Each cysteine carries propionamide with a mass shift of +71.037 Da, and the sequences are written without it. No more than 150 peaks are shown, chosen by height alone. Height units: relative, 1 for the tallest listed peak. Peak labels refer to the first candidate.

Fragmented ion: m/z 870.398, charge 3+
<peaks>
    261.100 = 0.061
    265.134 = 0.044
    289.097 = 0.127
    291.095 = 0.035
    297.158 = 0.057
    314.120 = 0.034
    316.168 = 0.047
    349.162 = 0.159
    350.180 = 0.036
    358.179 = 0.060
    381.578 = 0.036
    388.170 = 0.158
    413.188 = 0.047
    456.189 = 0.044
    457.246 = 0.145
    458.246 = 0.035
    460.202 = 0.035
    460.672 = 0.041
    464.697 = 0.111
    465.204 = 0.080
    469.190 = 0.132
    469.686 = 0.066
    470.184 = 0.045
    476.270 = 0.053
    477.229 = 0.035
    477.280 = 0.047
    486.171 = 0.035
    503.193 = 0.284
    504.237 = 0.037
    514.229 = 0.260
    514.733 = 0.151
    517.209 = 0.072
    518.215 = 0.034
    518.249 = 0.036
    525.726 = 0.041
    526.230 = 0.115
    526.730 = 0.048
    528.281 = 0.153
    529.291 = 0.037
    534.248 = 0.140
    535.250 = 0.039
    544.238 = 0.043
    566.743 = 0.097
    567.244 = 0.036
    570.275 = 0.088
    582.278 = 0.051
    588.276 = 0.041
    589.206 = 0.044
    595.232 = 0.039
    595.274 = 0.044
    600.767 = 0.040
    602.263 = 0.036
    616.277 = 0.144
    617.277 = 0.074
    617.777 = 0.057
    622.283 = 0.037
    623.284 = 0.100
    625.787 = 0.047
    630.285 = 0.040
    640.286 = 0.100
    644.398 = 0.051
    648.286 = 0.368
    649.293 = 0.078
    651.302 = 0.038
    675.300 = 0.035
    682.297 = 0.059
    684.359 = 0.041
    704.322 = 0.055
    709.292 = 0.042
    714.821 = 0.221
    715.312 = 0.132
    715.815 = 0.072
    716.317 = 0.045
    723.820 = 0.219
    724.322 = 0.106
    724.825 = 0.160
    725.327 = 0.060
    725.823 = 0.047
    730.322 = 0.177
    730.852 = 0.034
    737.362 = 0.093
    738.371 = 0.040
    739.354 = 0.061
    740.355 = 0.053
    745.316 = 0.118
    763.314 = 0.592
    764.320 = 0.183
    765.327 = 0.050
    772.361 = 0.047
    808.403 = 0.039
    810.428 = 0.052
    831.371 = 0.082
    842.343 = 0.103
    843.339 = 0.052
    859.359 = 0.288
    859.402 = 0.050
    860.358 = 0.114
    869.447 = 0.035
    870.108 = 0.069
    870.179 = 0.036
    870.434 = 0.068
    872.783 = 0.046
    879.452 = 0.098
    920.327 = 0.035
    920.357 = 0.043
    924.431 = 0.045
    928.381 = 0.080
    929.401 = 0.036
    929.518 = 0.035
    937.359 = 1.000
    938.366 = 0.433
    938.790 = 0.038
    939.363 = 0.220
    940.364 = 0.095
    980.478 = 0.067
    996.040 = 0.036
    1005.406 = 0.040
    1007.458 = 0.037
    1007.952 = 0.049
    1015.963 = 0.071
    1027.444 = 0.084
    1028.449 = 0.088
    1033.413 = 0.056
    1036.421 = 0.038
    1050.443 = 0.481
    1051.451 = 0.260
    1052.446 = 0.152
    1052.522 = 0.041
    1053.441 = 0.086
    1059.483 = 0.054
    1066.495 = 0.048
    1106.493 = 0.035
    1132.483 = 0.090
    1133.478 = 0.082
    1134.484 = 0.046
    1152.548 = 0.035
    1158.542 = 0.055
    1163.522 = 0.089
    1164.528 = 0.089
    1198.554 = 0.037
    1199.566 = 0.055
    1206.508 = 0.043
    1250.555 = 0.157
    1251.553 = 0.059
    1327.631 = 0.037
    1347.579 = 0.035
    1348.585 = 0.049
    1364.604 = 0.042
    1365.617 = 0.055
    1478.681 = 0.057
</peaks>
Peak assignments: 261.100 = a2, 289.097 = b2, 349.162 = y2, 388.170 = b3, 460.202 = y3-NH3, 460.672 = y7-NH3²⁺, 469.190 = y7²⁺, 477.229 = y3, 486.171 = b4-NH3, 503.193 = b4, 517.209 = y4-NH3, 518.215 = y4-NH3 iso1, 525.726 = y8²⁺, 534.248 = y4, 535.250 = y4 iso1, 582.278 = y9²⁺, 616.277 = b5, 617.277 = b5 iso1, 625.787 = y10²⁺, 648.286 = y5, 649.293 = y5 iso1, 730.322 = b6, 739.354 = y12²⁺, 745.316 = y6-H2O, 763.314 = y6, 764.320 = y6 iso1, 765.327 = y6 iso2, 831.371 = a7, 842.343 = b7-NH3, 843.339 = b7-NH3 iso1, 859.359 = b7, 860.358 = b7 iso1, 920.327 = y7-NH3, 937.359 = y7, 938.366 = y7 iso1, 939.363 = y7 iso2, 940.364 = y7 iso3, 1033.413 = b8, 1050.443 = y8, 1051.451 = y8 iso1, 1052.446 = y8 iso2, 1053.441 = y8 iso3, 1132.483 = b9, 1133.478 = b9 iso1, 1134.484 = b9 iso2, 1152.548 = y19-NH3²⁺, 1163.522 = y9, 1164.528 = y9 iso1, 1250.555 = y10, 1251.553 = y10 iso1, 1347.579 = y11-NH3, 1348.585 = y11-NH3 iso1, 1364.604 = y11, 1365.617 = y11 iso1
ID: NCVDINECVLNSLLCDNGQCR, 99%
PTMs: only the fixed ones; Calculated mass: 2608.1502 Da; Explained intensity: 56%; Precursor neutral mass: 2608.172 Da

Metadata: Origin (species): Homo sapiens. Experimental condition: material: cerebral cortex; clinical group: Alzheimer disease; extract: sarkosyl-insoluble fraction. Digestion enzyme: trypsin. Measured on timsTOF Pro.